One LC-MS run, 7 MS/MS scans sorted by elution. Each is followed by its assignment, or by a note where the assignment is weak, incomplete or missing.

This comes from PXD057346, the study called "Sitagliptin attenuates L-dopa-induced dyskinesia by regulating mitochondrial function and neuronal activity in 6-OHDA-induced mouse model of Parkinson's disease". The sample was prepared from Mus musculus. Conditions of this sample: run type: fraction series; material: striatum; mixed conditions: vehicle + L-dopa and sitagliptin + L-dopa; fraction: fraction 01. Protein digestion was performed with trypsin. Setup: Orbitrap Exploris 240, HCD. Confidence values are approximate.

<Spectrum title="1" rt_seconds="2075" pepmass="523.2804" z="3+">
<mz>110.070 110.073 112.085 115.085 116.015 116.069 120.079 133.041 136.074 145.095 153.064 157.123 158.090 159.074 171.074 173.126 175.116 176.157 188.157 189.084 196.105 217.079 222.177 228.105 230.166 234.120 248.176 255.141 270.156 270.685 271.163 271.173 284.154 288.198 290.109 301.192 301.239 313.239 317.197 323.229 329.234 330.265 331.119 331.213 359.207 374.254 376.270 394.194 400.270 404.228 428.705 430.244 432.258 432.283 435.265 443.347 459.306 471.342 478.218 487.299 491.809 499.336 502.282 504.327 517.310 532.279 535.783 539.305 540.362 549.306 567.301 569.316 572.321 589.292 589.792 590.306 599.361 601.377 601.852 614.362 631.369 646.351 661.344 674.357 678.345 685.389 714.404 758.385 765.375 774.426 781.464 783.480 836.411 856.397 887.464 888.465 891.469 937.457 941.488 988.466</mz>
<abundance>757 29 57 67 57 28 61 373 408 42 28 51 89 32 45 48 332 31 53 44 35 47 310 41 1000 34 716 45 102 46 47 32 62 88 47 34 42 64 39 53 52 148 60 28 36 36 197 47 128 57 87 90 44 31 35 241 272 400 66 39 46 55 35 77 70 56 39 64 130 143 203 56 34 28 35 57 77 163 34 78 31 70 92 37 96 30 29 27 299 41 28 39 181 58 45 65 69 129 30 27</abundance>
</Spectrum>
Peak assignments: y1 (175.116) | y2 (288.198) | y3 (435.265) | y4 (549.306) | y5 (678.345) | y6 (765.375) | y7 (836.411) | y8 (937.457) | b2 (471.342) | b3 (631.369) | y1-NH3 (158.090) | y2-NH3 (271.173) | y4-NH3 (532.279) | b4-H2O (714.404) | a1 (330.265) | a2 (443.347) | int. SEN (331.119) | Imm-R-NH3 (112.085) | Imm-F (120.079) | Imm-C(cam) (133.041) | whole tag (230.166)
Best hit: K(+229.16)IC(+57.02)TASENFLR
P(correct): 98%

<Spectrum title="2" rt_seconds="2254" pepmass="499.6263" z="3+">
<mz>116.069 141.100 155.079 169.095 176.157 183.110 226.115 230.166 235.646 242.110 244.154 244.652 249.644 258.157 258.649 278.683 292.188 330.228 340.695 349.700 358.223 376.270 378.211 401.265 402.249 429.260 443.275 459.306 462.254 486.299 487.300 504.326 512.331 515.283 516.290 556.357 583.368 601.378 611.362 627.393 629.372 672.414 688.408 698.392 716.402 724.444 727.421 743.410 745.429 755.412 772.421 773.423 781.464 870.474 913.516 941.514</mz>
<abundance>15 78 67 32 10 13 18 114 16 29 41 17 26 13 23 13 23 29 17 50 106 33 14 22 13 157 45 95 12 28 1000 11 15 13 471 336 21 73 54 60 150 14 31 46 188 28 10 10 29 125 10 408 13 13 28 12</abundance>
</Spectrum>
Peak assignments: y1 (376.270) | y2 (459.306) | y3 (556.357) | y3²⁺ (278.683) | y4 (627.393) | y5 (724.444) | y6 (781.464) | b1 (358.223) | b2 (429.260) | b3 (516.290) | b4 (629.372) | b5 (716.402) | b6 (773.423) | b7 (870.474) | b8 (941.514) | b4-H2O (611.362) | b5-H2O (698.392) | b6-H2O (755.412) | a1 (330.228) | a2 (401.265) | a4 (601.378) | a5 (688.408) | a6 (745.429) | a8 (913.516) | int. PA-CO (141.100) | int. GP (155.079) | int. PA (169.095) | int. GPA (226.115) | int. SGP (242.110) | whole tag (230.166)
Best hit: (+229.16)-QASISGPAPT(-18.01)K(+229.16)
P(correct): 90%

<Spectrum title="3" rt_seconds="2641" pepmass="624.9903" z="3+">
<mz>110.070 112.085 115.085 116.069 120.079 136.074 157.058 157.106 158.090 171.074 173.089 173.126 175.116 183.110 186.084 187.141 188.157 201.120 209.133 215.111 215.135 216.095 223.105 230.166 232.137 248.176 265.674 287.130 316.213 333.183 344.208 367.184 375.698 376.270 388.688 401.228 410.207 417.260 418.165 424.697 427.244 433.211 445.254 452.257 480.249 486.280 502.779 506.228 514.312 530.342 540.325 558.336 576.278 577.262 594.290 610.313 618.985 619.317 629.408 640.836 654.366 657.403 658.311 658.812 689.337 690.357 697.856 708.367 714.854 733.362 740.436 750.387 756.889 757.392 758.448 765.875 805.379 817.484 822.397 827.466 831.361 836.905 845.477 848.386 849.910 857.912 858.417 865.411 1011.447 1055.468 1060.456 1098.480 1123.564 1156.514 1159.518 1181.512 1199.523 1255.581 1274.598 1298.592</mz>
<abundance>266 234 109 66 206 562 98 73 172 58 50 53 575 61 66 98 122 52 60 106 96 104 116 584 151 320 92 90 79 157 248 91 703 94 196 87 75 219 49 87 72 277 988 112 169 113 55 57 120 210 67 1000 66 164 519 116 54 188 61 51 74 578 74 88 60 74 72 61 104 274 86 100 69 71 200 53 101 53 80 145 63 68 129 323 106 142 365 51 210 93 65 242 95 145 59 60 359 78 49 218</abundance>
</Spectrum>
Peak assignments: y1 (175.116) | y2 (232.137) | y3 (333.183) | y4 (480.249) | y5 (594.290) | y6 (750.387) | y6²⁺ (375.698) | y7 (865.411) | y7²⁺ (433.211) | y11²⁺ (658.311) | y12²⁺ (714.854) | b1 (344.208) | b2 (445.254) | b3 (558.336) | b4 (657.403) | b5 (758.448) | b6 (845.477) | b8 (1123.564) | y1-H2O (157.106) | y1-NH3 (158.090) | y2-NH3 (215.111) | y5-H2O (576.278) | y5-NH3 (577.262) | y6-NH3 (733.362) | y6-NH3²⁺ (367.184) | y7-NH3 (848.386) | y7-NH3²⁺ (424.697) | y8-NH3 (1011.447) | y8-NH3²⁺ (506.228) | y9-NH3 (1098.480) | y10-NH3 (1199.523) | y11-NH3 (1298.592) | b2-H2O (427.244) | b3-H2O (540.325) | b5-H2O (740.436) | b6-H2O (827.466) | a1 (316.213) | a2 (417.260) | a3 (530.342) | a4 (629.408) | a6 (817.484) | p-H2O³⁺ (618.985) | p-NH3³⁺ (619.317) | int. VT-CO (173.126) | int. VT-H2O (183.110) | int. TI-CO (187.141) | int. VT (201.120) | int. TI (215.135) | Imm-R-NH3 (112.085) | Imm-F (120.079) | Imm-Y (136.074) | whole tag (230.166) | y11²⁺ iso1 (658.812)
Best hit: (+229.16)-NTIVTSYN(+0.98)RNFTGR
P(correct): 99%

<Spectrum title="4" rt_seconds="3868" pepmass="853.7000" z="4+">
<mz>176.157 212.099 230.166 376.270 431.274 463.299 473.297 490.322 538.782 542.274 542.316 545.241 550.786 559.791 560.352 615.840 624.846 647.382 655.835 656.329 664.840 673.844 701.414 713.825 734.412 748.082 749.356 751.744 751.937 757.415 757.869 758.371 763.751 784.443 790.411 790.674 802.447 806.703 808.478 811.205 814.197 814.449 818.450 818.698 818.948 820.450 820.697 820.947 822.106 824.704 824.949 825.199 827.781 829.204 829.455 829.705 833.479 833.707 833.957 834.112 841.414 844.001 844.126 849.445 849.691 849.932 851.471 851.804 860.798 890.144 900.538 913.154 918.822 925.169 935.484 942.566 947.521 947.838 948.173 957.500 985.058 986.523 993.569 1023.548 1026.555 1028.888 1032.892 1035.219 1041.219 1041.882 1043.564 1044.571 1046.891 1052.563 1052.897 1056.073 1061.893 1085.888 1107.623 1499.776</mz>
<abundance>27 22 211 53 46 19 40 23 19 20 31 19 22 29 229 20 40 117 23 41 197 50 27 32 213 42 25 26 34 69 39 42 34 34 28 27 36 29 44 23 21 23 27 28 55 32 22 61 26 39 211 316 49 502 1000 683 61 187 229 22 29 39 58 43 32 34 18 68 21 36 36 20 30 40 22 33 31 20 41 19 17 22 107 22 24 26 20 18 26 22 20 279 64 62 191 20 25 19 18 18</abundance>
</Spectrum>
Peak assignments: y1 (376.270) | y2 (463.299) | y3 (560.352) | y4 (647.382) | y5 (734.412) | y6 (833.479) | y7 (947.521) | y8 (1044.571) | y9²⁺ (701.414) | y10²⁺ (751.937) | y11²⁺ (808.478) | y12²⁺ (844.001) | y13²⁺ (900.538) | y15²⁺ (993.569) | y17²⁺ (1107.623) | y19³⁺ (844.126) | b2 (473.297) | b9²⁺ (713.825) | y8-H2O (1026.555) | y15-NH3²⁺ (985.058) | b3-H3PO4 (542.316) | b5-H3PO4 (784.443) | b7-H3PO4²⁺ (550.786) | b9-H3PO4²⁺ (664.840) | b11-H3PO4²⁺ (757.869) | b13-H3PO4²⁺ (849.932) | p-H3PO4⁴⁺ (829.204) | p-NH3⁴⁺ (849.445) | int. C(+57.02)RLD (545.241) | whole tag (230.166) | b11-H3PO4²⁺ iso1 (758.371) | p-H3PO4⁴⁺ iso1 (829.455) | p-H3PO4⁴⁺ iso2 (829.705) | p-NH3⁴⁺ iso1 (849.691)
Best hit: (+229.16)-SRS(+79.97)LEC(+57.02)RLDGELAITK(+229.16)PNVSSPSK(+229.16)
P(correct): 75%
Other candidates: (+229.16)-S(+79.97)RSLEC(+57.02)RLDGELAITK(+229.16)PNVSSPSK(+229.16) (10%); other (15%)
The doubt is over which residue is modified.

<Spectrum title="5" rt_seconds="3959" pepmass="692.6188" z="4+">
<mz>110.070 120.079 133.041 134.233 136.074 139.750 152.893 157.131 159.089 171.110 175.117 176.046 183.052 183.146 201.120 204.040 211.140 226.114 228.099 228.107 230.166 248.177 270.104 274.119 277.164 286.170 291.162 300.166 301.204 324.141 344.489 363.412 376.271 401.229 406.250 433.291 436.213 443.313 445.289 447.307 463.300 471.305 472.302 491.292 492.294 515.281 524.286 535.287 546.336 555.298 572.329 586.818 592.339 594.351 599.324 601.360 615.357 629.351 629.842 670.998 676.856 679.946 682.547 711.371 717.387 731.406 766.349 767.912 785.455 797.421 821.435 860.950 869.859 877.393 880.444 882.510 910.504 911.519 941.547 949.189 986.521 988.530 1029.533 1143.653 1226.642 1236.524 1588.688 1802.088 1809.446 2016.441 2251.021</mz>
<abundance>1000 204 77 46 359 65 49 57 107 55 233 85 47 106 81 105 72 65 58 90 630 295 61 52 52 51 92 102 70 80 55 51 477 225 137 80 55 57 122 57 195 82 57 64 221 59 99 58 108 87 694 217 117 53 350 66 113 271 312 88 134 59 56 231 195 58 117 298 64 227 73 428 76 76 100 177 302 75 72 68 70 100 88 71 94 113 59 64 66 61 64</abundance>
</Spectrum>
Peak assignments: y1 (376.271) | y2 (463.300) | y3 (592.339) | y8 (1143.653) | y8²⁺ (572.329) | y9²⁺ (629.842) | y10²⁺ (711.371) | y11²⁺ (767.912) | y12²⁺ (860.950) | b2 (401.229) | b4 (599.324) | b6 (797.421) | b7 (910.504) | b8²⁺ (524.286) | y2-H2O (445.289) | y4-NH3 (731.406) | y6-NH3 (941.547) | b8-H2O²⁺ (515.281) | a7 (882.510) | int. PL-CO (183.146) | int. PL (211.140) | int. QP (226.114) | int. WL (300.166) | int. HW (324.141) | Imm-H (110.070) | Imm-Y (136.074) | Imm-W (159.089) | whole tag (230.166)
Best hit: (+229.16)-GNPTPTLHWLYN(+0.98)GQPLRESK(+229.16)
P(correct): 98%

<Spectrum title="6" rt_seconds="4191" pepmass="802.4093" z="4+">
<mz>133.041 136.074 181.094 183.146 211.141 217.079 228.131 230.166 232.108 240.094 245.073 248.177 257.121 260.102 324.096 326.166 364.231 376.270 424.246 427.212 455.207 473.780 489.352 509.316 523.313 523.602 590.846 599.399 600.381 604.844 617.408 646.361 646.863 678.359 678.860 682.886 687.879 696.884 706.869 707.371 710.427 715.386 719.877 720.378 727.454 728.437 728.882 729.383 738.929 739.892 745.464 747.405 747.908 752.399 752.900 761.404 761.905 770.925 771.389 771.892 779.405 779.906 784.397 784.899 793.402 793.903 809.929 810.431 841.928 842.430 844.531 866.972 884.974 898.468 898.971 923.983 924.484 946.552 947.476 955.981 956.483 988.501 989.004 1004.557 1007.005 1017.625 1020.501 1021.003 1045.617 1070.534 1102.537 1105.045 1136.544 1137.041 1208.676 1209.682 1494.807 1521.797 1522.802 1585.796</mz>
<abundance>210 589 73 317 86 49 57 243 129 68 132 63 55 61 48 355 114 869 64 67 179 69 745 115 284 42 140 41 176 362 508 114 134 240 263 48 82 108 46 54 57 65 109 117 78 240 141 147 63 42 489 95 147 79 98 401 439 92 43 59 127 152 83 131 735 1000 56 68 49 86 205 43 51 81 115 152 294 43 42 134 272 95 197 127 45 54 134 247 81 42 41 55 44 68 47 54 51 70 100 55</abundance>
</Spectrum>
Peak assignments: y1 (376.270) | y2 (489.352) | y3 (617.408) | y4 (745.464) | y5 (844.531) | y6 (1004.557) | b5²⁺ (424.246) | b6 (946.552) | b6²⁺ (473.780) | b7 (1045.617) | b7²⁺ (523.313) | b8 (1208.676) | b8²⁺ (604.844) | b9²⁺ (678.359) | b10²⁺ (728.882) | b11 (1585.796) | b11²⁺ (793.402) | b12²⁺ (841.928) | b13²⁺ (898.468) | b14²⁺ (955.981) | b15²⁺ (1020.501) | y3-H2O (599.399) | y3-NH3 (600.381) | y4-H2O (727.454) | y4-NH3 (728.437) | b10-H2O²⁺ (719.877) | b11-CH4SO (1521.797) | b11-H2O²⁺ (784.397) | b14-NH3²⁺ (947.476) | a7 (1017.625) | int. PI-CO (183.146) | int. PI (211.141) | int. DE-CO (217.079) | int. VQ (228.131) | int. C(+57.02)V-CO (232.108) | int. DE (245.073) | int. QQ (257.121) | int. C(+57.02)V (260.102) | int. YC(+57.02) (324.096) | int. PID (326.166) | int. EPID (455.207) | Imm-C(cam) (133.041) | Imm-Y (136.074) | whole tag (230.166) | b9²⁺ iso1 (678.860) | b10-H2O²⁺ iso1 (720.378) | b10²⁺ iso1 (729.383) | b11-H2O²⁺ iso1 (784.899) | b11²⁺ iso1 (793.903) | b12²⁺ iso1 (842.430) | b13²⁺ iso1 (898.971) | b14²⁺ iso1 (956.483) | b15²⁺ iso1 (1021.003) | b8 iso1 (1209.682) | b11-CH4SO iso1 (1522.802)
Best hit: K(+229.16)RGFEVVYM(+15.99)TEPIDEYC(+57.02)VQQLK(+229.16)
P(correct): 70%
Other candidates: (+229.16)-KRGFEVVYM(+15.99)TEPIDEYC(+57.02)VQQLK(+229.16) (25%)
The doubt is over which residue is modified.

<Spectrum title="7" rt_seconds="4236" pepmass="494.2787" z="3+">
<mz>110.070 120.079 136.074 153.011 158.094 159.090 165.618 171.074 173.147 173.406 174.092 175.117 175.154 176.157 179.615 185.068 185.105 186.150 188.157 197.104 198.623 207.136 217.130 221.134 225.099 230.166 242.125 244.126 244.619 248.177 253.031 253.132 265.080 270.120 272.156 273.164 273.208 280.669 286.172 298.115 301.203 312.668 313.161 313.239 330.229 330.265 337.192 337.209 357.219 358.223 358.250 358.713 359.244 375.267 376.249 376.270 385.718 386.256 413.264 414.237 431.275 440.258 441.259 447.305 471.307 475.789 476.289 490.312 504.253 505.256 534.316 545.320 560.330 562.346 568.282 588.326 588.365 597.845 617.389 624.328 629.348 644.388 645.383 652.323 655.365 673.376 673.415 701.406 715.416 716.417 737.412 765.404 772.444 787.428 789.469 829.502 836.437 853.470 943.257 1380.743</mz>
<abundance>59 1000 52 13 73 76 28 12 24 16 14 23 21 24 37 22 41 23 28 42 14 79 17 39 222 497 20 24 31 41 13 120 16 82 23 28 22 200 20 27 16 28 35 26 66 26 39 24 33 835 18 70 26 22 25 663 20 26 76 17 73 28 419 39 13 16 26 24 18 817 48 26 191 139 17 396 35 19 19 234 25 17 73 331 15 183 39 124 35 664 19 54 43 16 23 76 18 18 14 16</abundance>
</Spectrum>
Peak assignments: y1 (376.270) | y2 (562.346) | y3 (645.383) | y4 (716.417) | y4²⁺ (358.713) | y5 (829.502) | b1 (358.223) | b2 (505.256) | b3 (652.323) | b4 (765.404) | b5 (836.437) | y1-NH3 (359.244) | y2-NH3 (545.320) | y2-NH3²⁺ (273.164) | b2-CH4SO (441.259) | b3-CH4SO (588.326) | b4-CH4SO (701.406) | b5-CH4SO (772.444) | a1 (330.229) | a3 (624.328) | a4 (737.412) | int. T(-18.01)W-CO (242.125) | int. T(-18.01)W (270.120) | Imm-F (120.079) | Imm-W (159.090) | whole tag (230.166)
Best hit: (+229.16)-QM(+15.99)FLAT(-18.01)WK(+229.16)
P(correct): 90%